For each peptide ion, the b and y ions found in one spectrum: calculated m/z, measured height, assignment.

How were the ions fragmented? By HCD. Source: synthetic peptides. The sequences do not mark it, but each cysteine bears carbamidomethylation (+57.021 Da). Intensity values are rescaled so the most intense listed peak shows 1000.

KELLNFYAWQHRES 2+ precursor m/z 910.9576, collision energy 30
258.1448 [220] b_2+
371.2289 [360] b_3+
391.1936 [300] y_3+
457.2174 [30] y_7++
484.3130 [360] b_4+
528.2525 [610] y_4+
538.7490 [20] y_8++
598.3559 [100] b_5+
656.3110 [500] y_5+
669.3047 [110] y_10++
725.8467 [130] y_11++
745.4243 [190] b_6+
782.3888 [450] y_12++
793.9150 [170] b_12++
842.3904 [670] y_6+
846.9101 [220] y_13++
858.4363 [240] b_13++
908.4876 [170] b_7+
913.4275 [860] y_7+
979.5247 [170] b_8+
1076.4908 [1000] y_8+
1165.6040 [70] b_9+
1223.5592 [580] y_9+
1293.6626 [70] b_10+
1337.6022 [760] y_10+
1430.7216 [40] b_11+
1450.6863 [260] y_11+
1563.7703 [60] y_12+

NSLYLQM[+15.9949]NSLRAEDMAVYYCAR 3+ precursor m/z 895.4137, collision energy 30
175.1190 [68] y_1+
202.0822 [288] b_2+
315.1663 [610] b_3+
406.1867 [34] y_3+
478.2296 [169] b_4+
569.2501 [153] y_4+
668.8375 [51] b_11++
732.3134 [373] y_5+
752.8372 [153] y_12++
809.3793 [68] y_13++
831.3818 [288] y_6+
852.8953 [51] y_14++
902.4189 [186] y_7+
909.9167 [237] y_15++
983.4344 [322] y_16++
1033.4594 [203] y_8+
1047.4637 [678] y_17++
1104.0057 [729] y_18++
1148.4863 [119] y_9+
1185.5374 [1000] y_19++
1242.0795 [136] y_20++

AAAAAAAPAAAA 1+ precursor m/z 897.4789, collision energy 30
143.0815 [30] b_2+
214.1186 [100] b_3+
285.1557 [270] b_4+
356.1928 [490] b_5+
400.2191 [530] y_5+
427.2299 [1000] b_6+
471.2562 [100] y_6+
498.2671 [450] b_7+
595.3198 [130] b_8+
666.3569 [110] b_9+
737.3940 [100] b_10+

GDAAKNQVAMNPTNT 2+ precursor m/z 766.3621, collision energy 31
120.0655 [80] y_1+
234.1084 [230] y_2+
244.0928 [210] b_3+
315.1299 [140] b_4+
343.1668 [180] b_7++
428.2196 [110] b_9++
432.2089 [1000] y_4+
546.2518 [210] y_5+
557.2678 [150] b_6+
685.3264 [180] b_7+
748.3294 [560] y_7+
784.3948 [230] b_8+
855.4319 [250] b_9+
986.4724 [270] b_10+
1100.5153 [560] b_11+

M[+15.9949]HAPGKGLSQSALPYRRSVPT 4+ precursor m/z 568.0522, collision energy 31
120.0655 [38] y_1+
217.1183 [154] y_2+
285.1016 [461] b_2+
356.1387 [385] b_3+
404.7104 [77] b_8++
510.2129 [77] b_5+
580.3328 [77] y_10++
587.3320 [77] y_16+++
606.3391 [77] y_17+++
623.8488 [346] y_11++
638.6901 [1000] y_18+++
662.3691 [846] y_19+++
687.8781 [308] y_12++
708.0554 [115] y_20+++
731.3940 [577] y_13++
787.9361 [77] y_14++
816.4468 [308] y_15++
909.0051 [77] y_17++
957.5314 [77] y_18++

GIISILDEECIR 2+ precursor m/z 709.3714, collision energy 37
171.1128 [320] b_2+
175.1190 [210] y_1+
284.1969 [130] b_3+
288.2030 [50] y_2+
371.2289 [150] b_4+
448.2337 [170] y_3+
484.3130 [20] b_5+
577.2762 [210] y_4+
706.3188 [610] y_5+
821.3458 [670] y_6+
934.4299 [1000] y_7+
1047.5139 [300] y_8+
1134.5459 [750] y_9+
1247.6300 [110] y_10+

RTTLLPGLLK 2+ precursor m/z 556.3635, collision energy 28
147.1128 [450] y_1+
260.1969 [400] y_2+
341.7159 [20] b_6++
359.2037 [10] b_3+
370.2267 [130] b_7++
373.2809 [40] y_3+
426.7687 [90] b_8++
430.3024 [30] y_4+
472.2878 [50] b_4+
483.3108 [20] b_9++
527.3552 [430] y_5+
585.3719 [580] b_5+
640.4392 [50] y_6+
682.4246 [20] b_6+
739.4461 [500] b_7+
852.5302 [1000] b_8+
854.5710 [20] y_8+
955.6187 [70] y_9+
965.6143 [700] b_9+

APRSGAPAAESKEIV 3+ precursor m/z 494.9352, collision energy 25
118.0863 [390] y_1+
169.0972 [70] b_2+
231.1703 [60] y_2+
270.6481 [60] b_6++
319.1745 [940] b_7++
352.6949 [30] y_6++
354.6930 [760] b_8++
388.2134 [100] y_7++
390.2116 [450] b_9++
454.7329 [150] b_10++
469.2518 [90] b_5+
472.2584 [600] y_9++
488.3079 [70] y_4+
498.2489 [30] b_11++
540.2889 [1000] b_6+
562.2964 [80] b_12++
575.3399 [380] y_5+
626.8177 [950] b_13++
637.3416 [60] b_7+
683.3597 [870] b_14++
704.3825 [370] y_6+
706.3806 [30] y_14++
708.3787 [470] b_8+
775.4196 [390] y_7+
779.4158 [160] b_9+
846.4567 [140] y_8+
908.4584 [50] b_10+
943.5095 [20] y_9+
995.4905 [20] b_11+

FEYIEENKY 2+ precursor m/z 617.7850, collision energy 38
182.0812 [410] y_1+
277.1183 [1000] b_2+
310.1761 [320] y_2+
424.2191 [200] y_3+
440.1816 [120] b_3+
553.2657 [70] b_4+
682.3083 [150] b_5+
795.3883 [110] y_6+
958.4517 [50] y_7+

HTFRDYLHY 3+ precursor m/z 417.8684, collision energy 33
182.0812 [1000] y_1+
239.1139 [210] b_2+
271.6453 [50] b_4++
319.1401 [580] y_2+
329.1588 [830] b_5++
386.1823 [30] b_3+
410.6905 [970] b_6++
432.2242 [70] y_3+
467.2325 [500] b_7++
507.2456 [70] y_7++
535.7620 [70] b_8++
542.2834 [50] b_4+
557.7695 [200] y_8++
657.3104 [250] b_5+
710.3144 [60] y_5+
820.3737 [710] b_6+
933.4577 [430] b_7+

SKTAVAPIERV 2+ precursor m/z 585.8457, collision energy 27
216.1343 [700] b_2+
274.1874 [30] y_2+
307.1870 [10] y_5++
317.1819 [170] b_3+
388.2191 [150] b_4+
403.2299 [20] y_3+
487.2875 [220] b_5+
527.3062 [40] b_10++
542.3297 [70] y_10++
558.3246 [200] b_6+
613.3668 [650] y_5+
684.4039 [810] y_6+
783.4723 [420] y_7+
854.5094 [470] y_8+
955.5571 [1000] y_9+

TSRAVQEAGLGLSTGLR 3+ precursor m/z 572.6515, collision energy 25
175.1190 [10] y_1+
322.1797 [40] b_6++
323.6978 [10] y_6++
345.2245 [90] y_3+
352.2085 [10] y_7++
386.7010 [90] b_7++
408.7505 [60] y_8++
422.2196 [120] b_8++
437.2613 [40] y_9++
446.2722 [150] y_4+
450.7303 [250] b_9++
507.2724 [130] b_10++
515.2936 [50] b_5+
533.3042 [520] y_5+
535.7831 [230] b_11++
592.3251 [90] b_12++
635.8411 [40] b_13++
643.3522 [60] b_6+
646.3882 [220] y_6+
686.3832 [10] y_14++
703.4097 [1000] y_7+
772.3948 [90] b_7+
816.4938 [80] y_8+
843.4319 [130] b_8+
873.5153 [280] y_9+
900.4534 [520] b_9+
944.5524 [50] y_10+
1013.5374 [60] b_10+
1070.5588 [150] b_11+
1073.5950 [10] y_11+